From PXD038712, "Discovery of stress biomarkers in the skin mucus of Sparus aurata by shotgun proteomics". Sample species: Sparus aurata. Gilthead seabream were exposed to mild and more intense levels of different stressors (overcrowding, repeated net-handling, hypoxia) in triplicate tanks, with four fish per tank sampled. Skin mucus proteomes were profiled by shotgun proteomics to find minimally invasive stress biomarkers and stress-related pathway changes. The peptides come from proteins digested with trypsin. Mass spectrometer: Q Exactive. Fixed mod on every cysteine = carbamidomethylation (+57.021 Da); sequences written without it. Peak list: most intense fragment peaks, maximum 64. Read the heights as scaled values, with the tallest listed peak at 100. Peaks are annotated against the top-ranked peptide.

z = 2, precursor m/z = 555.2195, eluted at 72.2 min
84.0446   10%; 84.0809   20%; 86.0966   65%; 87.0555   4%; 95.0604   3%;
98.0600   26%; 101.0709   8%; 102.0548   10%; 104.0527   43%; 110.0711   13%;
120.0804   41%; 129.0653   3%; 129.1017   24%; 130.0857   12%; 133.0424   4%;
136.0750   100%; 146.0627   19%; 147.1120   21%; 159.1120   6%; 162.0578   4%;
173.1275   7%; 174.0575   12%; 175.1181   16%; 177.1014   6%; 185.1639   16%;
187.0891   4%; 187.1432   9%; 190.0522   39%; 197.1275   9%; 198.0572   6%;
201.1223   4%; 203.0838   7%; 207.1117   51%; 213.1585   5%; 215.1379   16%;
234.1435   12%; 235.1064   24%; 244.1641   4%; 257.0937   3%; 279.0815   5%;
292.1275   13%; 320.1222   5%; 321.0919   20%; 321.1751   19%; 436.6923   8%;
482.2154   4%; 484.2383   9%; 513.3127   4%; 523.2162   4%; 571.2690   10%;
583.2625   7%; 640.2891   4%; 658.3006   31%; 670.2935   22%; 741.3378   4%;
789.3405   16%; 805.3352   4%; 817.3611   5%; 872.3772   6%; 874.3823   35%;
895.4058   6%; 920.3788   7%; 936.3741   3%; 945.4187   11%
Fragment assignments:
m/z 84.0809: imm(K-NH3)
m/z 104.0527: imm(M)
m/z 129.1017: y1-H2O+
m/z 130.0857: y1-NH3+
m/z 136.0750: imm(Y)
m/z 147.1120: y1+
m/z 162.0578: a1+
m/z 190.0522: b1+
m/z 234.1435: y2+
m/z 257.0937: b2-CH4SO+
m/z 321.0919: b2+
m/z 321.1751: y3+
m/z 484.2383: y4+
m/z 523.2162: precursor-CH4SO++
m/z 571.2690: y5+
m/z 640.2891: y6-H2O+
m/z 658.3006: y6+
m/z 789.3405: y7+
m/z 920.3788: y8+
Proposed sequence: [Acetyl]-M[Oxidation]MMSSYSSK
Confidence: leaning
Close rivals: [Acetyl]-MM[Oxidation]MSSYSSK (doubtful)
Measured neutral mass: 1108.424 Da
Probable co-eluting peptide: YAGFSTCFR (2+, m/z 554.75): y1+ 175.1181, b2+ 235.1064, b3+ 292.1275, y3+ 482.2154, y4+ 583.2625, y5+ 670.2935, y6+ 817.3611, y7+ 874.3823, y8+ 945.4187